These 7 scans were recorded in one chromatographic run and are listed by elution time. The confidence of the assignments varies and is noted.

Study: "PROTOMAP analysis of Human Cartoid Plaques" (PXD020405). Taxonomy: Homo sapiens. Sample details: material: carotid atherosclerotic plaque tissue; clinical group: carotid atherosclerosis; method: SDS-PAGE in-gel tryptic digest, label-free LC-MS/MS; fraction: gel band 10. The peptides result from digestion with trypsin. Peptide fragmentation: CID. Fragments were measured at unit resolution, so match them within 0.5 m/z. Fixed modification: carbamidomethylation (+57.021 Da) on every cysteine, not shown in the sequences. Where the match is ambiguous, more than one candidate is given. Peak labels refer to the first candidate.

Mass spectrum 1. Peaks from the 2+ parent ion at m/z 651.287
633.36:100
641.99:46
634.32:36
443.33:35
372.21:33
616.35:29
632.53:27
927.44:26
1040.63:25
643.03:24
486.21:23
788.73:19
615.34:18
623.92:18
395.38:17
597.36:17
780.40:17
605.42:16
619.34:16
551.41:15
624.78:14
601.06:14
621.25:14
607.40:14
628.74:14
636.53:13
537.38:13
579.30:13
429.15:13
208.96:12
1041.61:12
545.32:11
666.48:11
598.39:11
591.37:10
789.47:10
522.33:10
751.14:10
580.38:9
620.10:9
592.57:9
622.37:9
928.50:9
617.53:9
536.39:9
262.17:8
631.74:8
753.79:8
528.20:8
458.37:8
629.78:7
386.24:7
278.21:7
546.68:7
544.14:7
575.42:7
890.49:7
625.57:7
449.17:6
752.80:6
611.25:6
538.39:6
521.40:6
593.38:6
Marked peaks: y3 (395.38) | y5 (551.41) | y6 (666.48) | y7 (780.40) | y8 (927.44) | y9 (1040.63) | y10^2+ (601.06) | b2 (262.17) | b4 (522.33) | b5 (636.53) | b5-NH3 (619.34) | b8-NH3 (890.49) | prec-H2O^2+ (641.99) | y8 isotope (928.50) | y9 isotope (1041.61)
Likeliest peptide: TCIM[+15.9949]NN[+0.9840]GVGYR
How sure: 0.95
Organism: Homo sapiens | Order taken from the database: G7-V8, G9-R11

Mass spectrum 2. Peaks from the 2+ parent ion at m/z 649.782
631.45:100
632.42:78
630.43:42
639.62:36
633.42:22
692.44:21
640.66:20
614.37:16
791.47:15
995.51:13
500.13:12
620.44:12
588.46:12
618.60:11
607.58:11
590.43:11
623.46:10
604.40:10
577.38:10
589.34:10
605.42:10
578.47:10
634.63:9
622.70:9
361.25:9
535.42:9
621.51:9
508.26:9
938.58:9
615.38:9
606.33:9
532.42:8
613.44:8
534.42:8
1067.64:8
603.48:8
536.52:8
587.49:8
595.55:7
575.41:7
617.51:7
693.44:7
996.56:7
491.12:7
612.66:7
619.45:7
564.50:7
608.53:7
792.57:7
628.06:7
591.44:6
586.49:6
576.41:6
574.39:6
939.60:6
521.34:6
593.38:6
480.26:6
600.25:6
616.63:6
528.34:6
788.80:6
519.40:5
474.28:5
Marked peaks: y5 (532.42) | y6 (692.44) | y7 (791.47) | y8 (938.58) | y9 (995.51) | b3 (361.25) | b4 (508.26) | b9 (1067.64) | a4 (480.26) | y6 isotope (693.44) | y7 isotope (792.57) | y8 isotope (939.60) | y9 isotope (996.56)
Likeliest peptide: CE[+14.0157]GFVCAQTGR
How sure: 0.40
Other possibilities: other, probability 0.60

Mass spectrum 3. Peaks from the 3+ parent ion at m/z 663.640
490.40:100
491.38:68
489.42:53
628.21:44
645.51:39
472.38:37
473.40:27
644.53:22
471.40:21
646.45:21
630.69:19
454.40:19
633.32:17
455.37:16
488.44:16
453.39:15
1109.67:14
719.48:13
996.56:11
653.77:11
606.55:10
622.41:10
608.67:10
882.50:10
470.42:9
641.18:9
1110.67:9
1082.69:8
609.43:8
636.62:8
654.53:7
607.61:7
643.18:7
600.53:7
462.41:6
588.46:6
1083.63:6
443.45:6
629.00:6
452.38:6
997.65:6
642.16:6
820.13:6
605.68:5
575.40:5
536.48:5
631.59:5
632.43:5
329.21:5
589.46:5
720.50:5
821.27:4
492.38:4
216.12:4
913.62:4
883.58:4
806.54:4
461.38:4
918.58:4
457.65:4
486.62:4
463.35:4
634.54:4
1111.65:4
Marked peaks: no ion series assigned
Likeliest peptide: no confident match

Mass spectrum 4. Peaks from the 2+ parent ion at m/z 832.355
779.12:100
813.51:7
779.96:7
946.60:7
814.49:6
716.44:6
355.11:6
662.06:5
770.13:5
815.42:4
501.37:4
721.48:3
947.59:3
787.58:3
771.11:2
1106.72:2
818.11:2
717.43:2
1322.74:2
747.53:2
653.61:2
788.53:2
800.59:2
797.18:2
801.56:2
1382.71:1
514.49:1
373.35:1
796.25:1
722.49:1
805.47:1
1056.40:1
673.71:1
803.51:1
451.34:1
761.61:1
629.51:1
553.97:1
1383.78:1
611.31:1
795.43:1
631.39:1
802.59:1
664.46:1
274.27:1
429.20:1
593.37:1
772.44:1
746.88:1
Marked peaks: y2 (274.27) | y3 (373.35) | y4 (501.37) | y5 (664.46) | y6 (721.48) | y8 (946.60) | y9 (1106.72) | y6 isotope (722.49) | y8 isotope (947.59)
Likeliest peptide: FSCM[+31.9898]CPQGYQVVR
How sure: 0.40
Other possibilities: other, probability 0.60

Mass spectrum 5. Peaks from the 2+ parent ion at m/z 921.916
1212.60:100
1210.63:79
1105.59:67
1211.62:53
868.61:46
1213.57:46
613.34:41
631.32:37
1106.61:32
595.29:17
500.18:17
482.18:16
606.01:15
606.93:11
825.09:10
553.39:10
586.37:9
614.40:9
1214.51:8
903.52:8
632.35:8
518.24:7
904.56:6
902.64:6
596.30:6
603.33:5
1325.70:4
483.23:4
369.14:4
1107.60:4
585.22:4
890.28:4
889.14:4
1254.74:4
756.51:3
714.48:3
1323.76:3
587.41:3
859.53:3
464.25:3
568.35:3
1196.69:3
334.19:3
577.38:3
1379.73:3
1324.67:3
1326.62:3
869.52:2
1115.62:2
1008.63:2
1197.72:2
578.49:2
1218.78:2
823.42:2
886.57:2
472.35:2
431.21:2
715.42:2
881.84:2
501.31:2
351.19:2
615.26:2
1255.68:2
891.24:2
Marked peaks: y4 (577.38) | y6 (903.52) | y8 (1115.62) | y9 (1212.60) | y10 (1325.70) | b5 (518.24) | b6 (631.32) | b5-H2O (500.18) | b6-H2O (613.34) | a6 (603.33) | b5-H2O isotope (501.31) | b6-H2O isotope (614.40) | b6 isotope (632.35) | y6 isotope (904.56) | y9 isotope (1213.57) | y10 isotope (1326.62)
Likeliest peptide: ISETSLPPDM[+31.9898]YECLR
How sure: 0.90
Organism: Homo sapiens | Order taken from the database: I1-S5, P8-D9, M10-Y11, E12-R15

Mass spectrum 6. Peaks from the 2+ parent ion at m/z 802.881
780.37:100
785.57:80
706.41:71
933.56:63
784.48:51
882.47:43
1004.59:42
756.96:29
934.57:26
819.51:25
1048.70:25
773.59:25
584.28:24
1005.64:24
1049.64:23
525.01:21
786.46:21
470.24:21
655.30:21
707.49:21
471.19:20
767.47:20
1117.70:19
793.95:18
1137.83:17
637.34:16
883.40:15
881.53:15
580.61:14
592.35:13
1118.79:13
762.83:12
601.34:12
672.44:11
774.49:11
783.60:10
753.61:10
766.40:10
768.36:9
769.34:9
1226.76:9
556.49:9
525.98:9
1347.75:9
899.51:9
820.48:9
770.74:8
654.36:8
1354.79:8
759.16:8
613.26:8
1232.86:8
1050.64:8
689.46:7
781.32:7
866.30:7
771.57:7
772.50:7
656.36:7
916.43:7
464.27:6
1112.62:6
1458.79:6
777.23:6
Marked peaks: y3 (464.27) | y4 (592.35) | y5 (706.41) | y6 (819.51) | y7 (933.56) | y8 (1004.59) | y9 (1117.70) | y10 (1232.86) | y11 (1347.75) | b5 (601.34) | b6 (672.44) | b8 (899.51) | y5-NH3 (689.46) | y7-NH3 (916.43) | b4-H2O (470.24) | b5-NH3 (584.28) | b6-H2O (654.36) | b6-NH3 (655.30) | b8-H2O (881.53) | b8-NH3 (882.47) | prec-H2O^2+ (793.95) | b6-NH3 isotope (656.36) | y5 isotope (707.49) | y6 isotope (820.48) | b8-NH3 isotope (883.40) | y7 isotope (934.57) | y8 isotope (1005.64) | y9 isotope (1118.79)
Likeliest peptide: QEDDLANINQW[+31.9898]VK
How sure: 0.90
Organism: Homo sapiens | Order taken from the database: Q1-E2, W11-K13

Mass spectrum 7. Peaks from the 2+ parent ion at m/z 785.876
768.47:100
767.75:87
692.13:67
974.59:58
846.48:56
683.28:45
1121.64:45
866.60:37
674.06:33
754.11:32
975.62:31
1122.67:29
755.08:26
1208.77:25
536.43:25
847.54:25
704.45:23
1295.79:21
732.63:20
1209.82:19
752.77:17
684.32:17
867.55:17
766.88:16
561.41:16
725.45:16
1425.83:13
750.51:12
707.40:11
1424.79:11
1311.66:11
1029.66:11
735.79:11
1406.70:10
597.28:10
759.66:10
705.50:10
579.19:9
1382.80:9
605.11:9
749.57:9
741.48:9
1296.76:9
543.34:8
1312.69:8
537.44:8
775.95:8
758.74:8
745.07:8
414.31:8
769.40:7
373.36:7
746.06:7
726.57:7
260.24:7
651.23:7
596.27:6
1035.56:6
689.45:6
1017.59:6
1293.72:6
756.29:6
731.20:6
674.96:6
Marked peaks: y2 (260.24) | y3 (373.36) | y4 (536.43) | y5 (683.28) | y6 (846.48) | y7 (974.59) | y8 (1121.64) | y8^2+ (561.41) | y9 (1208.77) | y9^2+ (605.11) | y10 (1295.79) | y11 (1382.80) | y11^2+ (692.13) | b6 (597.28) | b7 (725.45) | b9 (1035.56) | b11 (1311.66) | b12 (1424.79) | b7-H2O (707.40) | b9-H2O (1017.59) | b11-H2O (1293.72) | b12-H2O (1406.70) | y4 isotope (537.44) | y5 isotope (684.32) | b7 isotope (726.57) | y6 isotope (847.54) | y7 isotope (975.62) | y8 isotope (1122.67) | y9 isotope (1209.82) | y10 isotope (1296.76) | b11 isotope (1312.69)
Likeliest peptide: TSSSSFQYM[+15.9949]YLLK
How sure: 0.99
Organism: Homo sapiens | Cleavage: one end was not made by the enzyme | Order taken from the database: T1-S2